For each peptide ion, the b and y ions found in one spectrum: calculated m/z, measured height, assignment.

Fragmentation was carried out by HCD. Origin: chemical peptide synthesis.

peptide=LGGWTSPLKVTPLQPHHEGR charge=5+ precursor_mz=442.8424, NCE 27
171.113	117	b_2
175.119	51	y_1
181.095	13	y_3^2+
228.134	38	b_3
232.140	137	y_2
244.789	45	y_6^3+
249.625	126	y_4^2+
318.154	383	y_5^2+
357.521	160	y_9^3+
361.183	120	y_3
366.680	999	y_6^2+
391.204	14	y_10^3+
414.214	66	b_4
424.227	179	y_11^3+
430.710	82	y_7^2+
466.925	143	y_12^3+
470.766	15	b_9^2+
487.252	130	y_8^2+
498.242	441	y_4
504.620	77	y_13^3+
515.261	99	b_5
520.300	22	b_10^2+
535.778	624	y_9^2+
536.970	858	y_14^3+
565.981	353	y_15^3+
570.824	98	b_11^2+
586.302	285	y_10^2+
599.664	220	y_16^3+
602.293	34	b_6
619.351	29	b_12^2+
635.301	125	y_5
635.836	247	y_11^2+
661.690	22	y_17^3+
699.884	238	y_12^2+
732.354	415	y_6
756.426	55	y_13^2+
804.952	24	y_14^2+
812.430	30	b_8
860.412	32	y_7
940.525	17	b_9
1039.594	18	b_10
1070.549	41	y_9
1140.641	16	b_11

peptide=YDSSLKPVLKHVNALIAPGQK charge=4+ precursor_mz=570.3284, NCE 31
147.113	55	y_1
215.126	199	y_4^2+
250.645	42	y_5^2+
275.171	48	y_2
279.098	258	b_2
307.187	16	y_6^2+
332.193	90	y_3
366.130	31	b_3
429.246	999	y_4
453.162	26	b_4
494.609	56	b_13^3+
500.283	479	y_5
518.288	88	b_14^3+
528.991	43	y_15^3+
555.982	29	b_15^3+
566.246	50	b_5
571.689	20	y_16^3+
574.333	69	y_11^2+
609.384	13	y_17^3+
613.367	447	y_6
634.854	16	b_11^2+
638.380	152	y_12^2+
638.395	152	y_18^3+
667.405	288	y_19^3+
684.388	29	b_12^2+
694.922	127	y_13^2+
705.748	321	y_20^3+
711.400	18	b_20^3+
726.451	95	y_7
741.409	44	b_13^2+
744.456	33	y_14^2+
776.928	427	b_14^2+
792.983	323	y_15^2+
797.488	49	y_8
833.470	380	b_15^2+
857.030	37	y_16^2+
890.012	67	b_16^2+
911.531	73	y_9
925.530	26	b_17^2+
1003.546	21	b_9
1010.599	52	y_10
1131.641	22	b_10
1147.658	39	y_11
1275.753	18	y_12

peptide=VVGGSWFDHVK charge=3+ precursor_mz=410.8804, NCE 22
147.113	43	y_1
192.124	5	y_3^2+
199.144	160	b_2
246.181	30	y_2
249.637	1	y_4^2+
256.166	4	b_3
313.187	1	b_4
323.171	11	y_5^2+
383.240	33	y_3
400.219	2	b_5
416.211	64	y_6^2+
459.727	94	y_7^2+
488.238	68	y_8^2+
493.230	2	b_9^2+
498.267	75	y_4
516.749	999	y_9^2+
566.283	288	y_10^2+
586.298	3	b_6
645.336	161	y_5
831.415	52	y_6
918.447	14	y_7
975.468	8	y_8
985.453	6	b_9
1032.490	19	y_9

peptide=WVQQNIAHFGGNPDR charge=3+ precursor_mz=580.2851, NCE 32
175.119	567	y_1
194.103	13	y_3^2+
286.155	372	b_2
290.146	23	y_2
387.199	220	y_3
414.214	82	b_3
450.210	444	y_8^2+
485.728	245	y_9^2+
501.242	44	y_4
542.270	159	y_10^2+
542.272	159	b_4
558.263	137	y_5
599.292	295	y_11^2+
615.284	880	y_6
656.315	22	b_5
663.321	338	y_12^2+
727.350	526	y_13^2+
762.353	999	y_7
776.884	694	y_14^2+
899.412	619	y_8
970.449	607	y_9
1083.533	114	y_10
1197.576	164	y_11
1325.635	50	y_12

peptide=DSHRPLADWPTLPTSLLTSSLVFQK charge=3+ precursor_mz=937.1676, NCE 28
147.113	139	y_1
422.240	278	y_3
539.757	351	b_9^2+
588.283	177	b_10^2+
638.807	554	b_11^2+
695.349	431	b_12^2+
710.906	628	y_13^2+
767.448	231	y_14^2+
794.399	132	b_14^2+
808.456	309	y_7
866.498	205	y_16^2+
892.427	377	b_8
894.457	182	b_16^2+
909.504	693	y_8
950.999	129	b_17^2+
1022.588	444	y_9
1078.506	467	b_9
1135.672	201	y_10
1222.704	164	y_11
1276.607	183	b_11
1323.752	224	y_12
1389.691	546	b_12
1420.805	999	y_13